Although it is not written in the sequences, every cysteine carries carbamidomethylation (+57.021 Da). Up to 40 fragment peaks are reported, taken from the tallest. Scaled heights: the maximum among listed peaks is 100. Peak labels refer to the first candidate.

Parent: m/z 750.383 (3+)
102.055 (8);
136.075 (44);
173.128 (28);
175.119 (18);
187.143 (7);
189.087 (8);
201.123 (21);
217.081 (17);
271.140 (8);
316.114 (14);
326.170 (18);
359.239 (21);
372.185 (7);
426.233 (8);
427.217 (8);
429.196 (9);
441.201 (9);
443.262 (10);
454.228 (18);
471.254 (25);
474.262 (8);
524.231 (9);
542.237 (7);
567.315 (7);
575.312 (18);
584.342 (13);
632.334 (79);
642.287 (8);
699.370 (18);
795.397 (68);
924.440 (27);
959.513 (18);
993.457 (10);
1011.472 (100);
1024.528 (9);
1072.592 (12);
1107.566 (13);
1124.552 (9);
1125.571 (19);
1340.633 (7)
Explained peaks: y(1) +R at 175.119, y(3) +AL at 359.239, y(4) +D at 474.262, y(5) +T at 575.312, y(6) +G at 632.334, y(7) +Y at 795.397, y(8) +E at 924.440, y(9) +S at 1011.472, y(10) +I at 1124.552, y(12) +DT at 1340.633, b(2) +SL at 201.123, b(4) +GN at 372.185, b(5) +V at 471.254, b(6) +I at 584.342, b(7) +D at 699.370, b(10) +PLD at 1024.528, b(11) +T at 1125.571, y(9)-H2O at 993.457, b(5)-NH3 at 454.228, b(6)-NH3 at 567.315, b(11)-H2O at 1107.566, a(2) at 173.128, a(5) at 443.262, int DT-CO at 189.087, int DT at 217.081, int GNV at 271.140, int IDP at 326.170, int PLDT at 427.217, imm. E at 102.055, imm. Y at 136.075
First choice: SLGNVIDPLDTISEYGTDALR, probability 99%
Molecular formula: C97H157N25O36; Theoretical neutral mass: 2248.1223 Da; Matched intensity: 87%; Backbone bonds with an ion: 16 of 20; From protein: valine--tRNA ligase (AXG93_723s1110, A0A176VBH3); Observed mass: 2248.127 Da; Residues the ladder does not order: S1-L2, G3-N4, P8-L9, A19-L20

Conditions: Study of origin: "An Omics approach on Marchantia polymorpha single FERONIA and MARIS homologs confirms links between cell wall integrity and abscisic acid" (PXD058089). The origin of the sample is Marchantia polymorpha. Conditions of this sample: run type: fraction series; material: thallus with rhizoids; pooled conditions: Tak-1, Tak-2, Mpfer-1, Mpmri-1; extract: strong cation exchange fractionation; fraction: SCX fraction 7. The peptides result from digestion with trypsin. Instrument used: Q Exactive Plus. Fragmentation used: HCD.